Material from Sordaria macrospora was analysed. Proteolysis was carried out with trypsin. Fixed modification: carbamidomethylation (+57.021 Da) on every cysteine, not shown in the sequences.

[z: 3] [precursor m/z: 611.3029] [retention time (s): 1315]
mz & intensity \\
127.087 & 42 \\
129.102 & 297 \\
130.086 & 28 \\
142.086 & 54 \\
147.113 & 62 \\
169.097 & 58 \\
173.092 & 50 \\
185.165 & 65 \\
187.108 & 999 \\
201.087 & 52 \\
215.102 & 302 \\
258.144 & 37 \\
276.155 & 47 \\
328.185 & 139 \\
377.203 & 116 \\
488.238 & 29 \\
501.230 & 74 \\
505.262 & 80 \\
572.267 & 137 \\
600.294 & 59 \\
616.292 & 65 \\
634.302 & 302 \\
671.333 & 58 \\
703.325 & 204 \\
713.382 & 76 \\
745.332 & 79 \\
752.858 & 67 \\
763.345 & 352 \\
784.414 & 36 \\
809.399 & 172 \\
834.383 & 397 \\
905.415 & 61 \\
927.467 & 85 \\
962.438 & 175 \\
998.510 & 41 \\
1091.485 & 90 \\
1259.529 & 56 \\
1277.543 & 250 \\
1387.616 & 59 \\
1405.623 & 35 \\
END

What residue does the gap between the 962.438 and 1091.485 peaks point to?
Here the gap is 129.047, a match for glutamate (E) with its residue mass of 129.043.

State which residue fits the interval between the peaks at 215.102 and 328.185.
Taking the difference yields 113.083, in agreement with leucine or isoleucine (L/I), residue mass 113.084.

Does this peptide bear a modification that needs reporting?
No reportable modification.

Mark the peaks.
a2 (187.108), y7 (834.383), y6 (763.345), b2 (215.102), y5 (634.302), y1-H2O (129.102), y12 (1277.543), y13^2 (703.325), y9 (962.438), y15^2 (809.399), b3 (328.185), y3 (377.203), y10 (1091.485), b9 (927.467), y4 (505.262), y6-H2O (745.332), y14^2 (752.858), y5-H2O (616.292), y1 (147.113), y8 (905.415), y13-H2O (1387.616), y12-H2O (1259.529), AE internal (201.087), AE-CO internal (173.092), y2 (276.155), b10 (998.510), y2-H2O (258.144), y13 (1405.623), y4-NH3 (488.238), y1-NH3 (130.086)

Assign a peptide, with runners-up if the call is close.
1. DVLVKGEEGAAEEQTEK, 99%

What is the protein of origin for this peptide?
Monothiol glutaredoxin-5, mitochondrial (SMACR_04488, A0A8S9A1R8), residues 144 to 160.

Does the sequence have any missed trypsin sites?
It contains 1, located after K5.

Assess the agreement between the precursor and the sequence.
Against the calculated m/z of 611.3022, the error is +1.2 ppm.